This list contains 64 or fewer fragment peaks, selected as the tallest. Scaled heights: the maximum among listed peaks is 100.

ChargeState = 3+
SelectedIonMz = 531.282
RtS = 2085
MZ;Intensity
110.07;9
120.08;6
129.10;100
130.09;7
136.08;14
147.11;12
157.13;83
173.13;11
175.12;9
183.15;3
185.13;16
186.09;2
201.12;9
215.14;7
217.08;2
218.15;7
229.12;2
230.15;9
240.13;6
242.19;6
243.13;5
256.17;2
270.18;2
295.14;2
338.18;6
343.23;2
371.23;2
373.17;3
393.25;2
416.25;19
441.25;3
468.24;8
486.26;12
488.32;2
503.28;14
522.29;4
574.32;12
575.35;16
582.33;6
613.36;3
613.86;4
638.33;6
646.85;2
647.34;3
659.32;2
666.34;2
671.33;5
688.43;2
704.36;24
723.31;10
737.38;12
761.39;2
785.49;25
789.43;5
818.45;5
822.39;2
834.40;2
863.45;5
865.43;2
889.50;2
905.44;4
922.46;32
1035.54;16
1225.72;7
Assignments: y1 = 147.11; y2 = 218.15; y4 = 416.25; y5 = 503.28; y6 = 574.32; y7 = 737.38; y9 = 922.46; y10 = 1035.54; y11++ = 582.33; y12++ = 646.85; y13++ = 704.36; b2 = 185.13; y1-H2O = 129.10; y1-NH3 = 130.09; y2-NH3 = 201.12; y5-NH3 = 486.26; y9-NH3 = 905.44; y12-NH3++ = 638.33; a2 = 157.13; internal GQ = 186.09; internal IN(+0.98) = 229.12; internal KL = 242.19; internal EKL = 371.23; internal N(+0.98)EK = 373.17; imm. Y = 136.08
Proposed peptide: AIN(+0.98)EKLGQYASPTAK, probability 98%
Calculated monoisotopic mass: 1590.8253 Da
Cleavages seen: 11 of 14
Neutral mass: 1590.824 Da
Residues the ladder does not order: A1-I2, G7-Q8, P12-T13

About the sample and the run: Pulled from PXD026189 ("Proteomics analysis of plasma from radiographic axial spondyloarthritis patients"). organism=Homo sapiens. Experimental condition: material: depleted plasma; time: baseline; treatment: none (pre-treatment); clinical group: axial spondyloarthritis, responder. Protease used: trypsin. Acquisition instrument: Q Exactive HF.